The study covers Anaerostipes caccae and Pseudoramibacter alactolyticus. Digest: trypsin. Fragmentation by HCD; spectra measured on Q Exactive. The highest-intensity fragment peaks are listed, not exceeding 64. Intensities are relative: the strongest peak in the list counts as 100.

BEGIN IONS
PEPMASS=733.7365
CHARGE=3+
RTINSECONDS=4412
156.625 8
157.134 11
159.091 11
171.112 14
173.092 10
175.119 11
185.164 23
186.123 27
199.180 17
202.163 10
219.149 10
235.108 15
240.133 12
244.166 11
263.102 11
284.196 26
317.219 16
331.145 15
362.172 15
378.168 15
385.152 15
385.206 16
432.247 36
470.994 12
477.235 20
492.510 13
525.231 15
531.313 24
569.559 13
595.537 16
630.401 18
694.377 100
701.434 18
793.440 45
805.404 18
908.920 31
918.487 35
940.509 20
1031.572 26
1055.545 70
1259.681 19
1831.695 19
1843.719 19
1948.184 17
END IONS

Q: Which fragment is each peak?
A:
| m/z | ion |
|---|---|
| 171.112 | internal VA |
| 186.123 | b2 |
| 235.108 | internal DF-CO |
| 263.102 | internal DF |
| 317.219 | y3 |
| 331.145 | internal GC(+57.02)L |
| 362.172 | internal DFV |
| 378.168 | internal YVD |
| 385.206 | internal VDVA |
| 432.247 | y4 |
| 477.235 | internal VYVD |
| 525.231 | internal DFVY |
| 531.313 | y5 |
| 630.401 | b6 |
| 694.377 | y6 |
| 701.434 | b7 |
| 793.440 | y7 |
| 918.487 | b9 |
| 940.509 | y8 |
| 1031.572 | b10 |
| 1055.545 | y9 |
| 1259.681 | b12 |

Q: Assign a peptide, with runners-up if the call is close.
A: GKIALFAGC(+57.02)LLDFVYVDVAK
Assignment confidence: 99%
Next best: nothing close

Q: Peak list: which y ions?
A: y3, y4, y5, y6, y7, y8 and y9.

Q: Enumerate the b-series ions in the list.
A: b2, b6, b7, b9, b10 and b12.